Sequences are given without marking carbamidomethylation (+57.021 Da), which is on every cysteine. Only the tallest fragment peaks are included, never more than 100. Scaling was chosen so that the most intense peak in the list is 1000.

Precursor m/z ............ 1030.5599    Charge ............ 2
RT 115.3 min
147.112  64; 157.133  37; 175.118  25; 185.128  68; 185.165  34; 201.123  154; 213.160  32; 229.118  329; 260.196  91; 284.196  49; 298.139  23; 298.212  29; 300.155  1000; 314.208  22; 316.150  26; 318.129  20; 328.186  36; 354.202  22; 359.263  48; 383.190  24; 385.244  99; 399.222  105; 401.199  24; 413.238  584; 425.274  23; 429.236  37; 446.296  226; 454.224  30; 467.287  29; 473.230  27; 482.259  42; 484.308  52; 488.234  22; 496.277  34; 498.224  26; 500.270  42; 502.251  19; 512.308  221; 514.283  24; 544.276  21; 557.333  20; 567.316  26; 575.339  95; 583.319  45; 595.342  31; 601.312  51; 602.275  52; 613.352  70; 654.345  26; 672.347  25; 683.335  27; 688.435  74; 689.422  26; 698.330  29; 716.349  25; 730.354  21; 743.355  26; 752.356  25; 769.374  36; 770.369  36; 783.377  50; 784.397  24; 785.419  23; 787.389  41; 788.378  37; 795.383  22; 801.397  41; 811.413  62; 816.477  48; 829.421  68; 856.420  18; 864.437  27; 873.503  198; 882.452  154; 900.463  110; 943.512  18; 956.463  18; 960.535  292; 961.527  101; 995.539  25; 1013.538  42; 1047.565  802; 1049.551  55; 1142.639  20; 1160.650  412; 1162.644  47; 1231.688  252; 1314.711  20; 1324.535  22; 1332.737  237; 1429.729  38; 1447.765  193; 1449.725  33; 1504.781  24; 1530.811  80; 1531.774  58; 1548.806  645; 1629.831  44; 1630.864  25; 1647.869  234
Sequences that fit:
1. DIALVTDTAISSGQLESVIK (secure)
Elemental formula: C89H154N22O33; Error: +0.2 ppm; Bonds covered: 17 of 19; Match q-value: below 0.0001; Measured neutral mass: 2059.105 Da
Assigned peaks:
147.112 → y1
157.133 → internal-IA-CO
185.128 → internal-IA
185.165 → internal-LV-CO
201.123 → a2
213.160 → internal-LV
229.118 → b2
260.196 → y2
284.196 → internal-ALV
298.139 → internal-VTD-H2O
298.212 → internal-IAL
300.155 → b3
314.208 → internal-LVT
316.150 → internal-VTD
318.129 → internal-TDT
359.263 → y3
385.244 → a4
413.238 → b4
429.236 → internal-LVTD
446.296 → y4
484.308 → a5
512.308 → b5
557.333 → y5-H2O
575.339 → y5
595.342 → b6-H2O
613.352 → b6
811.413 → b8-H2O
816.477 → y7
829.421 → b8
873.503 → y8
882.452 → b9-H2O
900.463 → b9
943.512 → y9-NH3
960.535 → y9
995.539 → b10-H2O
1013.538 → b10
1047.565 → y10
1142.639 → y11-H2O
1160.650 → y11
1231.688 → y12
1314.711 → y13-H2O
1332.737 → y13
1447.765 → y14
1530.811 → y15-H2O
1531.774 → y15-NH3
1548.806 → y15
1630.864 → y16-NH3
1647.869 → y16

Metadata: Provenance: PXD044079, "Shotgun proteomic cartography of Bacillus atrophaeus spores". Organism of origin: Bacillus atrophaeus ATCC 9372. Recorded for this sample: strain: ATCC 9372; material: spores; extract: SDS-PAGE single band, trypsin digest. Cleaved with trypsin. The mass spectrometer was Q Exactive HF.